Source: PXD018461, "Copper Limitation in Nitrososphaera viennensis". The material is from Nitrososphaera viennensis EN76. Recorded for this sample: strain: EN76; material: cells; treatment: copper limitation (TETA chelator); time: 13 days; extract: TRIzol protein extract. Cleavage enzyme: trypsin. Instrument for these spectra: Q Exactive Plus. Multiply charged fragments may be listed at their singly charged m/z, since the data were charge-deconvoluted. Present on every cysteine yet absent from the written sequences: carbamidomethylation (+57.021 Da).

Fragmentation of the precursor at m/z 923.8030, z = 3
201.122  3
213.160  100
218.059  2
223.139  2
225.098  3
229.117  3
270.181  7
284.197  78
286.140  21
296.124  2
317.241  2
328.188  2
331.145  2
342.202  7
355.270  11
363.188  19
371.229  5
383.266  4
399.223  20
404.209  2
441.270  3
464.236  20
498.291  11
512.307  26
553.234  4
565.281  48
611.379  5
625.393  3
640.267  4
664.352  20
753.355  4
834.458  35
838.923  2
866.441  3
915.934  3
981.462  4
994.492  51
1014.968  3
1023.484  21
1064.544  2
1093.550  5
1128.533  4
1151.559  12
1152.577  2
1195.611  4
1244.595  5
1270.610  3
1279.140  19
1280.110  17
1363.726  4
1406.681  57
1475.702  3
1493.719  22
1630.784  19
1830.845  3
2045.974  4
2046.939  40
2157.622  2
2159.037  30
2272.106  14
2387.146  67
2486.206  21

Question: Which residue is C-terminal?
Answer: K (lysine).

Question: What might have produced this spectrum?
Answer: LVAVDLISQAEHSPDTVCGLVTTSEK
Match confidence: confident

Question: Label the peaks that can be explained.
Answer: 213.16 (b_2); 284.20 (b_3); 2387.15 (y_22); 1406.68 (y_13); 994.49 (y_9); 565.28 (y_5); 834.46 (y_8); 2159.04 (y_20); 1493.72 (y_14); 286.14 (internal AVD); 2486.21 (y_23); 1023.48 (y_19²⁺); 664.35 (y_6); 464.24 (y_4); 399.22 (internal AVDL); 1279.14 (y_24²⁺); 363.19 (y_3); 1630.78 (y_15); 2272.11 (y_21); 355.27 (a_4); 498.29 (b_5); 270.18 (internal VAV); 342.20 (internal DLI); 1093.55 (y_10); 611.38 (b_6); 371.23 (internal GLVT); 383.27 (b_4); 1195.61 (b_23-NH3²⁺); 1363.73 (b_13); 2045.97 (y_19); 225.10 (internal HS); 229.12 (internal DL); 1270.61 (y_24-NH3²⁺); 441.27 (internal VDLI); 1014.97 (y_19-NH3²⁺); 201.12 (internal IS); 915.93 (y_17²⁺); 1475.70 (y_14-H2O); 1830.85 (y_17); 331.15 (internal CGL); 328.19 (internal VDL); 838.92 (b_16²⁺); 218.06 (internal CG)